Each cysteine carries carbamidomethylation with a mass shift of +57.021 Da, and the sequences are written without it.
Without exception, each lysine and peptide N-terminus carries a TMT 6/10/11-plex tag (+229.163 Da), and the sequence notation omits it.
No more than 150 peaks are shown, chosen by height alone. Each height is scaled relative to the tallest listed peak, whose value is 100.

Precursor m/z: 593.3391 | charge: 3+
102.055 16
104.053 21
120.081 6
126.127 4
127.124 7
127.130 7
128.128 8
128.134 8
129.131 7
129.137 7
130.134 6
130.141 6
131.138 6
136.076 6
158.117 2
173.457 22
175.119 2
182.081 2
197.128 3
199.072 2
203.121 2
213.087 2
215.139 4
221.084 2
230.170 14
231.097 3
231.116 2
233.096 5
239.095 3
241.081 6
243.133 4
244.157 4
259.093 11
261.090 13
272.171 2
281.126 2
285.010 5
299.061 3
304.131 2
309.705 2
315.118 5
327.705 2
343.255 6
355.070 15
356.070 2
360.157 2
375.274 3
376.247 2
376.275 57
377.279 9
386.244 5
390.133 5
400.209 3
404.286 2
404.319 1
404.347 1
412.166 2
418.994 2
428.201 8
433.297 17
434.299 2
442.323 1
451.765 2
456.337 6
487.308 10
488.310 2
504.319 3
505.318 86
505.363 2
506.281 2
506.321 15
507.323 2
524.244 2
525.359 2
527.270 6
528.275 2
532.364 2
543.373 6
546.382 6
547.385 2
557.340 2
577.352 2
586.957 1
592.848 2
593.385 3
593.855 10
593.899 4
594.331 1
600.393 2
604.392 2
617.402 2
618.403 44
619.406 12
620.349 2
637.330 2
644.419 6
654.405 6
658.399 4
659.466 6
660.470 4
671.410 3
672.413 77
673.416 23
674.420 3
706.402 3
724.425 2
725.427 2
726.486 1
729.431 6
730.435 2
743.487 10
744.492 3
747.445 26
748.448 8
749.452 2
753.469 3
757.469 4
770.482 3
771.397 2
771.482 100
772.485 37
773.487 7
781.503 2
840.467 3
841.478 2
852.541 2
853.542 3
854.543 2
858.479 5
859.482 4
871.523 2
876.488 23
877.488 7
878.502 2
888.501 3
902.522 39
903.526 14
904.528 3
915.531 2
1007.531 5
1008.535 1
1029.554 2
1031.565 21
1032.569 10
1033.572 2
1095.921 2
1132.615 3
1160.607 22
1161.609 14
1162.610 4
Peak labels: 376.275: y1; 505.318: y2; 618.403: y3; 309.705: y3^2+; 747.445: y4; 876.488: y5; 1007.531: y6; 343.255: b1; 456.337: b2; 543.373: b3; 672.413: b4; 771.482: b5; 902.522: b6; 1031.565: b7; 1160.607: b8; 487.308: y2-18; 244.157: y2-18^2+; 600.393: y3-18; 729.431: y4-18; 858.479: y5-18; 525.359: b3-18; 654.405: b4-18; 753.469: b5-18; 644.419: a4; 743.487: a5; 1132.615: a8; 203.121: int VM-28; 215.139: int EL-28; 231.097: int EE-28; 231.116: int VM; 233.096: int ME-28; 241.081: int EE-18; 243.133: int EL; 259.093: int EE; 261.090: int ME; 360.157: int EVM; 390.133: int MEE; 102.055: imm E; 104.053: imm M; 230.170: intact tag; 126.127: tag reporter; 127.124: tag reporter; 127.130: tag reporter; 128.128: tag reporter; 128.134: tag reporter; 129.131: tag reporter; 129.137: tag reporter; 130.134: tag reporter; 130.141: tag reporter; 131.138: tag reporter; 377.279: y1 isotope; 488.310: y2-18 isotope; 506.321: y2 isotope; 507.323: y2 2nd isotope; 619.406: y3 isotope; 673.416: b4 isotope; 674.420: b4 2nd isotope; 730.435: y4-18 isotope; 744.492: a5 isotope; 748.448: y4 isotope; 749.452: y4 2nd isotope; 772.485: b5 isotope; 773.487: b5 2nd isotope; 859.482: y5-18 isotope; 877.488: y5 isotope; 903.526: b6 isotope; 904.528: b6 2nd isotope; 1008.535: y6 isotope; 1032.569: b7 isotope; 1033.572: b7 2nd isotope; 1161.609: b8 isotope; 1162.610: b8 2nd isotope
Sequence: LLSEVMEELEK
Estimated confidence: firm
Modifications: only the fixed ones
Molecular formula: C73[13C]8H138N14[15N]2O25S
Matched intensity: 78%
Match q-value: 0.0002
Protein match: Intraflagellar transport protein 57 homolog (IFT57, Q9NWB7)
Protein positions: 345-355
Taxon: Homo sapiens
Order taken from the database: none

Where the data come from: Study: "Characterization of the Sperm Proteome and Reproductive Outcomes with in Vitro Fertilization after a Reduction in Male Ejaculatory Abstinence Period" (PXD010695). Sample source (organism): Homo sapiens. Sample conditions: material: sperm from semen; clinical group: normal. Enzymatic digestion was performed using trypsin. Spectra were acquired by HCD fragmentation; the instrument was Orbitrap Fusion.